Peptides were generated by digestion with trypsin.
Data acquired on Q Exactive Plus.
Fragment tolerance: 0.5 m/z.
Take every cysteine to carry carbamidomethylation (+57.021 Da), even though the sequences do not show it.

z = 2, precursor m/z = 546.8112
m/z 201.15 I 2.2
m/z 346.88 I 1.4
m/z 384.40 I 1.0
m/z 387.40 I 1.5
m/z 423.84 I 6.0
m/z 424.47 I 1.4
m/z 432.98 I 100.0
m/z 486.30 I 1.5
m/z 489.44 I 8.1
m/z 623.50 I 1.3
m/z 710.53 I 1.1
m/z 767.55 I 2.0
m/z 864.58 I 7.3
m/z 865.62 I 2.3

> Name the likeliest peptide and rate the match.
DIPGSHVVIR (very high, 99%)

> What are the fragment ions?
y8^2 = 432.98 | y9^2 = 489.44 | y8 = 864.58 | y8-H2O^2 = 423.84 | y8 iso1 = 865.62 | a2 = 201.15 | y7 = 767.55 | y3 = 387.40 | y5 = 623.50 | y6 = 710.53

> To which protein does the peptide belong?
Rqc2 homolog RqcH (rqcH, O34693), residues 489 to 498.

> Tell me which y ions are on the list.
y3, y5, y6, y7, y8 and y9.

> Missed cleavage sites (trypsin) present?
No.

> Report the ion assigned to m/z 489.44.
The annotation at m/z 489.44 is y9^2, which stands for the last 9 residues (IPGSHVVIR), charge 2+.